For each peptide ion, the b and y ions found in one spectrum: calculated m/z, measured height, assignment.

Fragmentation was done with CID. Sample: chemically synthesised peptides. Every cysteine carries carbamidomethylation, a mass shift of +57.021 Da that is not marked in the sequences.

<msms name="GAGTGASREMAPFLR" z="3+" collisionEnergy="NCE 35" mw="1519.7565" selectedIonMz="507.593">
<MZ>144.605 175.119 186.087 218.139 266.666 287.135 288.203 302.184 329.667 344.156 367.705 394.188 415.194 432.226 435.271 532.324 543.753 553.792 589.311 603.361 617.822 658.327 668.346 696.856 732.375 734.402 787.369 863.444 918.410 989.447</MZ>
<ab>1 2 3 1 37 13 4 6 3 2 2 7 4 4 8 83 1 27 22 27 100 3 11 97 2 6 4 3 3 7</ab>
<annotation>"y2++" "y1" "b3" "y3++" "y4++" "b4" "y2" "y5++" "b8++" "b5" "y6++" "b9++" "b6" "y7++" "y3" "y4" "b12++" "y9++" "y10++" "y5" "y11++" "b8" "y12++" "y13++" "y14++" "y6" "b9" "y7" "b10" "b11"</annotation>
</msms>

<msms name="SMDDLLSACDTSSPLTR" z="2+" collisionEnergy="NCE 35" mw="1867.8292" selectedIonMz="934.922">
<MZ>276.167 334.107 389.251 449.134 486.303 554.259 562.218 573.336 597.775 654.317 660.367 675.302 710.859 761.415 762.334 768.372 825.886 833.371 876.442 891.406 993.402 1036.473 1107.510 1108.429 1194.542 1209.476 1296.508 1307.626 1383.540 1420.710 1480.593 1535.737 1593.677 1650.764 1694.725</MZ>
<ab>1 1 1 4 36 1 7 22 1 1 16 15 1 14 12 1 2 10 18 1 5 55 39 20 100 7 7 25 12 2 1 1 2 1 3</ab>
<annotation>"y2" "b3" "y3" "b4" "y4" "y10++" "b5" "y5" "y11++" "y12++" "y6" "b6" "y13++" "y7" "b7" "y14++" "y15++" "b8" "y8" "y16++" "b9" "y9" "y10" "b10" "y11" "b11" "b12" "y12" "b13" "y13" "b14" "y14" "b15" "y15" "b16"</annotation>
</msms>

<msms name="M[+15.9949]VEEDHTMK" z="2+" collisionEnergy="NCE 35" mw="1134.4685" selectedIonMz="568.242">
<MZ>247.111 278.153 316.147 376.154 379.145 379.201 429.669 445.190 495.189 505.196 516.260 620.223 631.287 757.282 760.329 858.330 889.372 988.440 989.370</MZ>
<ab>18 5 1 18 14 14 1 3 5 20 23 12 19 9 40 11 100 8 19</ab>
<annotation>"b2" "y2" "y5++" "b3" "b6++" "y3" "b7++" "y7++" "b8++" "b4" "y4" "b5" "y5" "b6" "y6" "b7" "y7" "y8" "b8"</annotation>
</msms>

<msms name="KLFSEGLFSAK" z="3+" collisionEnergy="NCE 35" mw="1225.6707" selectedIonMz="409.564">
<MZ>147.113 153.095 195.131 218.150 226.629 238.647 242.186 283.171 303.168 305.182 311.682 331.679 376.203 388.221 389.255 419.719 452.250 461.755 476.287 493.253 505.271 540.790 549.795 565.334 605.329 622.356 662.351 751.398 775.435 838.430 922.503</MZ>
<ab>2 1 1 2 25 1 3 8 9 19 26 7 2 47 10 2 100 14 4 7 2 2 3 7 16 21 28 1 10 1 1</ab>
<annotation>"y1" "y3++" "b3++" "y2" "y4++" "b4++" "b2" "y5++" "b5++" "y3" "y6++" "b6++" "y7++" "b7++" "b3" "y8++" "y4" "b8++" "b4" "y9++" "b9++" "b10++" "y10++" "y5" "b5" "y6" "b6" "y7" "b7" "y8" "b8"</annotation>
</msms>

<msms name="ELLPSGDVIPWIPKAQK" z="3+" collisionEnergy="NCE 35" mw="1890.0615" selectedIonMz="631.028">
<MZ>243.134 275.171 286.182 342.724 346.208 356.218 453.271 484.290 540.832 571.356 590.366 597.324 647.880 676.390 684.440 712.351 719.906 768.433 773.437 811.420 824.975 870.520 872.985 881.517 924.504 967.572 1080.656 1179.725 1207.636</MZ>
<ab>4 1 1 1 1 4 1 6 1 1 2 1 2 6 1 1 5 100 1 1 13 1 1 1 1 1 1 1 1</ab>
<annotation>"b2" "y2" "y5++" "y6++" "y3" "b3" "b4" "y8++" "y9++" "y5" "y10++" "b6" "y11++" "y12++" "y6" "b7" "y13++" "y14++" "b14++" "b8" "y15++" "y7" "b16++" "y16++" "b9" "y8" "y9" "y10" "b11"</annotation>
</msms>

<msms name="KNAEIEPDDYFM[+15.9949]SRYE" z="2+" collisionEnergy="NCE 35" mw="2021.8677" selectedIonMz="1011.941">
<MZ>311.124 314.182 443.225 449.219 467.225 554.257 556.309 563.729 588.264 621.243 669.769 685.352 701.292 734.290 735.316 782.404 848.361 855.354 856.883 897.431 938.415 1011.424 1012.458 1126.451 1175.521 1241.478 1322.590 1338.531 1467.573 1469.625 1556.657 1580.657 1709.700 1712.758 1780.737 1894.780</MZ>
<ab>1 1 6 1 3 10 14 1 1 1 4 40 7 1 1 2 9 1 4 28 18 1 1 27 4 3 5 100 28 11 1 12 3 1 6 3</ab>
<annotation>"y2" "b3" "b4" "b8++" "y3" "y4" "b5" "y8++" "b10++" "y9++" "y10++" "b6" "y5" "y11++" "b12++" "b7" "y6" "y13++" "b14++" "b8" "b15++" "y7" "b9" "y8" "b10" "y9" "b11" "y10" "y11" "b12" "b13" "y12" "y13" "b14" "y14" "y15"</annotation>
</msms>

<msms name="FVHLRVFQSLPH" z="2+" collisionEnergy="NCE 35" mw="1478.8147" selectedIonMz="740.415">
<MZ>247.144 253.130 366.214 384.203 414.224 450.266 453.246 492.275 497.287 514.295 548.817 557.811 581.304 614.353 617.346 653.388 662.880 666.880 728.373 752.457 827.441 899.525 983.542 1027.584 1096.626 1114.616 1227.700 1233.685 1324.752 1332.754</MZ>
<ab>1 24 2 2 1 1 4 1 1 2 10 10 2 6 11 4 13 1 3 2 2 6 3 10 4 4 100 1 1 1</ab>
<annotation>"b2" "y2" "y3" "b3" "y7++" "b7++" "y4" "y8++" "b4" "b8++" "y9++" "b9++" "y5" "b10++" "y10++" "b5" "b11++" "y11++" "y6" "b6" "y7" "b7" "y8" "b8" "y9" "b9" "b10" "y10" "b11" "y11"</annotation>
</msms>

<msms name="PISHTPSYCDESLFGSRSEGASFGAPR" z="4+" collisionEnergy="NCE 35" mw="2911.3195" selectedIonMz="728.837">
<MZ>211.144 272.172 274.153 298.176 317.669 343.209 353.188 360.687 381.698 400.230 426.878 435.235 442.219 446.220 489.736 513.595 522.234 536.283 542.606 547.299 567.786 579.748 585.620 611.302 633.336 634.331 639.813 644.269 645.628 677.306 687.785 705.368 713.347 717.653 720.367 736.660 744.327 760.339 760.671 762.389 769.889 789.350 793.022 813.405 817.861 826.705 838.373 846.372 857.380 872.391 877.926 881.059 883.431 889.888 891.432 901.401 935.440 967.939 978.464 1011.455 1015.455 1043.462 1075.976 1096.987 1104.487 1134.565 1140.005 1140.503 1158.488 1183.521 1239.553 1278.619 1285.566 1287.531 1308.083 1374.563 1425.687 1487.647</MZ>
<ab>1 4 2 2 4 3 1 1 1 37 1 1 2 1 1 4 4 7 1 21 7 15 1 13 3 20 100 37 15 7 21 6 91 12 42 8 21 20 20 11 20 21 21 44 31 12 10 8 10 2 16 9 6 5 2 12 22 5 5 3 14 6 11 2 13 1 22 22 2 11 1 1 1 2 1 1 1 1</ab>
<annotation>"b2" "y2" "y5++" "b3" "y6++" "y3" "y7++" "b7++" "y8++" "y4" "y13+++" "b4" "b8++" "y9++" "y10++" "y15+++" "b9++" "b5" "y16+++" "y5" "y11++" "b10++" "y17+++" "y12++" "b6" "y6" "y13++" "b11++" "b17+++" "y19+++" "b12++" "y7" "y14++" "b19+++" "b7" "b20+++" "b13++" "b21+++" "y21+++" "y8" "y15++" "b22+++" "y22+++" "y16++" "b14++" "y23+++" "b23+++" "b15++" "b24+++" "y24+++" "y17++" "b25+++" "b8" "b16++" "y9" "y25+++" "y18++" "b17++" "y10" "b18++" "y19++" "b9" "b19++" "y20++" "b20++" "y11" "b21++" "y21++" "b10" "b22++" "y23++" "y13" "b24++" "b11" "y24++" "b12" "y14" "b13"</annotation>
</msms>

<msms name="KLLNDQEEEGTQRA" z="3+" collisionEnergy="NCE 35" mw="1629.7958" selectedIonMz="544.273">
<MZ>178.139 187.611 235.160 242.186 246.156 292.674 331.167 355.270 356.703 374.215 395.688 460.209 469.313 475.262 485.746 524.239 550.267 578.778 581.752 584.340 629.302 638.774 661.326 693.331 695.316 712.399 751.858 771.381 790.369 841.441 919.412 970.484 1047.470 1099.527 1156.548 1162.497 1257.596</MZ>
<ab>1 1 1 6 13 1 9 25 9 26 9 4 15 29 100 5 73 26 3 16 39 11 37 14 10 30 2 21 9 46 2 37 1 15 2 1 1</ab>
<annotation>"b3++" "y3++" "b4++" "b2" "y2" "b5++" "y6++" "b3" "b6++" "y3" "y7++" "y8++" "b4" "y4" "b8++" "y9++" "b9++" "b10++" "y10++" "b5" "b11++" "y11++" "y6" "b12++" "y12++" "b6" "y13++" "b13++" "y7" "b7" "y8" "b8" "y9" "b9" "b10" "y10" "b11"</annotation>
</msms>

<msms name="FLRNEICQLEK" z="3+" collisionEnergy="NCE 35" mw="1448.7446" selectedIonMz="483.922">
<MZ>147.113 195.123 209.134 259.153 261.160 266.156 276.155 330.677 339.168 387.219 389.239 395.710 417.261 460.231 467.234 517.253 517.298 531.263 531.304 587.805 595.303 651.845 652.327 660.346 677.329 773.430 790.413 919.455 933.461 1033.498 1061.520 1174.604</MZ>
<ab>2 1 1 1 5 2 4 14 11 25 6 8 3 1 7 14 14 8 8 6 27 20 20 30 100 8 5 1 1 1 1 1</ab>
<annotation>"y1" "y3++" "b3++" "y4++" "b2" "b4++" "y2" "b5++" "y5++" "b6++" "y3" "y6++" "b3" "y7++" "b7++" "y8++" "y4" "b8++" "b4" "b9++" "y9++" "y10++" "b10++" "b5" "y5" "b6" "y6" "y7" "b7" "y8" "b8" "b9"</annotation>
</msms>